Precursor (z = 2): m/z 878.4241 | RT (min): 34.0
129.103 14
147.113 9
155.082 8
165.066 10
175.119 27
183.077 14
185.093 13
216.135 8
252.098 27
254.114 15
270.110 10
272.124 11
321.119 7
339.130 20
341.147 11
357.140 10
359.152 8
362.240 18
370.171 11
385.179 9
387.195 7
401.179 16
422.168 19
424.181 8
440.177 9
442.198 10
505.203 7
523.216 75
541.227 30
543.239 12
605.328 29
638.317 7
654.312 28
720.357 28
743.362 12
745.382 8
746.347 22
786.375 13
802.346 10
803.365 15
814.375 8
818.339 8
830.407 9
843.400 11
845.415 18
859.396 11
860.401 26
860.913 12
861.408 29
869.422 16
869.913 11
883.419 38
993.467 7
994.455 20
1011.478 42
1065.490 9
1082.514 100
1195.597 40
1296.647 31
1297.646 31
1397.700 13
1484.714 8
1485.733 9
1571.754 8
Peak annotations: y1 147.113; y3 362.240; y5 605.328; y6 720.357; y7 883.419; y8 1011.478; y9 1082.514; y10 1195.597; y11 1296.647; y12 1397.700; y13 1484.714; y14 1571.754; y14^2+ 786.375; b2 185.093; b3 272.124; b4 359.152; b8 745.382; y1-18 129.103; y8-18 993.467; y8-17 994.455; y9-17 1065.490; b3-18 254.114; b4-18 341.147; b5-18 442.198; b6-18 543.239; p-18^2+ 869.422; p-17^2+ 869.913; int SK 216.135; y11 isotope 1297.646
Assignment: PSSSTTLAQYDNESKK (prob. 0.99)
PTMs: none | Formula: C73H118N20O30 | Precursor error: +0.8 ppm | Protein match: Cytoplasmic tyrosine-protein kinase BMX (BMX, P51813) | Precursor neutral mass: 1754.834 Da | Order taken from the database: P1-S2, N12-E13, S14-K15

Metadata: The sample was taken from Homo sapiens. The data were collected using HCD fragmentation.